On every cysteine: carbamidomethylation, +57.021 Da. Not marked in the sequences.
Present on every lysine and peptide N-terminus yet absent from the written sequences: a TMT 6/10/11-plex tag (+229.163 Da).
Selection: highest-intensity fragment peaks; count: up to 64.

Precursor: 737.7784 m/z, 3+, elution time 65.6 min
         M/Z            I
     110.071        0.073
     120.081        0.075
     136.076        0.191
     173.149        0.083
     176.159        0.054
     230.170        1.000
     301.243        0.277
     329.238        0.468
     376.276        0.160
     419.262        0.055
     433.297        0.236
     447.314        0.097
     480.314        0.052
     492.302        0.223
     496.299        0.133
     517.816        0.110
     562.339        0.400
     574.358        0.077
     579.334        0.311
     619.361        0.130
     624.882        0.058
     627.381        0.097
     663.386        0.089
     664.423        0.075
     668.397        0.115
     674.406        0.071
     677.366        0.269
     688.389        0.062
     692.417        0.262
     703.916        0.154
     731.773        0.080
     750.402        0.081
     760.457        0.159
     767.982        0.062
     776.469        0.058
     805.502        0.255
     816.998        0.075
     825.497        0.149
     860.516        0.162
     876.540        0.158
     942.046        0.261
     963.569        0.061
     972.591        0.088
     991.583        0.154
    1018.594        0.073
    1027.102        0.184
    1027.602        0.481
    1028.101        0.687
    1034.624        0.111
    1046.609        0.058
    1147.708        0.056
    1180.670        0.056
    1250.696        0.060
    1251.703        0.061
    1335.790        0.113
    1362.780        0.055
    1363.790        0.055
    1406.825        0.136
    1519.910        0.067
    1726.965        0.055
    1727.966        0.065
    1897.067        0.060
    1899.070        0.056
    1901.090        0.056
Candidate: VYSILASTLKDEGK - 99%
Molecular formula: C92[13C]12H174N19[15N]3O29; Calculated monoisotopic mass: 2210.3131 Da; Share of listed intensity explained: 65%; Cleavages seen: 13 of 13; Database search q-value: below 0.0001; Source protein: WD repeat-containing protein 1 (Wdr1, O88342); Protein positions: 471-484; Measured neutral mass: 2210.313 Da; Order taken from the database: none
Interpreted peaks: 136.076 immonium Y; 230.170 whole tag; 301.243 a1; 329.238 b1; 376.276 y1; 433.297 y2; 492.302 b2; 517.816 y5++; 562.339 y3; 574.358 y6++; 579.334 b3; 624.882 y7++; 664.423 a4; 668.397 y8++; 674.406 b4-H2O; 677.366 y4; 692.417 b4; 703.916 y9++; 731.773 p-H2O+++; 760.457 y10++; 767.982 b10++; 805.502 b5; 816.998 y11++; 825.497 b11++; 860.516 y12++; 876.540 b6; 942.046 y13++; 963.569 b7; 1034.624 y5; 1046.609 b8-H2O; 1147.708 y6; 1335.790 y8; 1406.825 y9; 1519.910 y10

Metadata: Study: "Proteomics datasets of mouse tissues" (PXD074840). Source species: Mus musculus. Sample details: strain: C57BL/6N; sex: male and female mixed in TMT set. Digestion of the proteins employed trypsin. Instrument: Orbitrap Exploris 240, HCD.